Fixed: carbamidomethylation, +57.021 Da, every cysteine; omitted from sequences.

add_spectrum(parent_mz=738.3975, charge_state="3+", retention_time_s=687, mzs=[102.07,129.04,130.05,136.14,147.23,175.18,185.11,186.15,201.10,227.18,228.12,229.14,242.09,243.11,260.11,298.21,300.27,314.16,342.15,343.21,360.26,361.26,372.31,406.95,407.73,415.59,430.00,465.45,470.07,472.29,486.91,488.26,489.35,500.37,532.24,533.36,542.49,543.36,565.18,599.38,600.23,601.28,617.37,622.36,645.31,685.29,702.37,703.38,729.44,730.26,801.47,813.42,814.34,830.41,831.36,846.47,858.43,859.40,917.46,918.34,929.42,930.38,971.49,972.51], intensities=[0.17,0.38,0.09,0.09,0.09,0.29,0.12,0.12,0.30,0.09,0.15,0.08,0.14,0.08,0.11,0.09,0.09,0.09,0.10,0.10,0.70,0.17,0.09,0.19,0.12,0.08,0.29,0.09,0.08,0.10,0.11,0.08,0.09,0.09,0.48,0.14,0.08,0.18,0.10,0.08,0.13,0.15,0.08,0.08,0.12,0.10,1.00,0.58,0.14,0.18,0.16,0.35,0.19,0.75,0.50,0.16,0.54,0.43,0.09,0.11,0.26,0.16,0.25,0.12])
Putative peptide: KLEETQELLAEVQGLGDGKR
Confidence: 99%
Modified residues: none | Bond coverage: 13 of 19 | Neutral mass: 2212.171 Da | Stretches of unproven order: K1-L2, L9-E11, G16-D17, G18-K19
Fragment annotation: y1+ 175.18, b2+ 242.09, y3+ 360.26, y3+ M+1 361.26, y9++ 465.45, a4+ 472.29, b4+ 500.37, y5+ 532.24, y5+ M+1 533.36, b5+ 601.28, y6+ 645.31, y7+ 702.37, y7+ M+1 703.38, b6+ 729.44, y8-NH3+ 813.42, y8-NH3+ M+1 814.34, y8+ 830.41, y8+ M+1 831.36, b7+ 858.43, y9+ 929.42, y9+ M+1 930.38, b8+ 971.49, b8+ M+1 972.51

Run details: The proteins underwent trypsin digestion. Instrument = Orbitrap Fusion Lumos. MS2 resolution: low (0.5 m/z tolerance).